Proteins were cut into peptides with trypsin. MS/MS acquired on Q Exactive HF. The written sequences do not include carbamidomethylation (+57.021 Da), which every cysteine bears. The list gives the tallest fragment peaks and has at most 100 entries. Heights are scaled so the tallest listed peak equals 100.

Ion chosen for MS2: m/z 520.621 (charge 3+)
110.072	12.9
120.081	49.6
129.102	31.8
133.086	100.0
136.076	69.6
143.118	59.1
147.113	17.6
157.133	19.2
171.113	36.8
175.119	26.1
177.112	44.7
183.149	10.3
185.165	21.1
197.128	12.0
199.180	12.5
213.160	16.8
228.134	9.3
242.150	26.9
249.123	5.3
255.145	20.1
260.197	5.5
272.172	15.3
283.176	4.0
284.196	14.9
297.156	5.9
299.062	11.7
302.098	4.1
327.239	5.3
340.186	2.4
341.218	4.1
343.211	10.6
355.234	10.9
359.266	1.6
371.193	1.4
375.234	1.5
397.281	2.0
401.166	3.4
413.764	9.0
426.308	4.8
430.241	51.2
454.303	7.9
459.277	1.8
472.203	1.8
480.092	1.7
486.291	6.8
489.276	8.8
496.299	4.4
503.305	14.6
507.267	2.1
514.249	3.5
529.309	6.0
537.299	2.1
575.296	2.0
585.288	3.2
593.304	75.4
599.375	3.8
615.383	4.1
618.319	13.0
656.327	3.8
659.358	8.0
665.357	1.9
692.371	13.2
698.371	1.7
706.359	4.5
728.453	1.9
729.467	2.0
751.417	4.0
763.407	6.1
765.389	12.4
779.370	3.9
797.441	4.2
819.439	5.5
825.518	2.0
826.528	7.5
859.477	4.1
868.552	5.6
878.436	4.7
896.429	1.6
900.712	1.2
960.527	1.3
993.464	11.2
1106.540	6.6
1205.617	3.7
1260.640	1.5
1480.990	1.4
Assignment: AVAIVLDDAVYSAPR (confident, 99%)
Modifications: none; Elemental formula: C70H114N18O22; Theoretical neutral mass: 1558.8355 Da; Bond coverage: 13 of 14; Observed mass: 1558.841 Da
Explained peaks: 136.076 = Imm-Y; 143.118 = a2; 171.113 = b2; 175.119 = y1; 185.165 = int(IV-CO); 213.160 = int(IV); 242.150 = b3; 255.145 = y2-NH3; 272.172 = y2; 284.196 = int(VAI); 297.156 = y5++; 302.098 = int(DDA); 327.239 = a4; 343.211 = y3; 355.234 = b4; 397.281 = int(AIVL); 401.166 = int(DDAV); 426.308 = a5; 430.241 = y4; 454.303 = b5; 575.296 = y5-H2O; 593.304 = y5; 692.371 = y6; 763.407 = y7; 797.441 = b8; 878.436 = y8; 993.464 = y9; 1106.540 = y10; 1205.617 = y11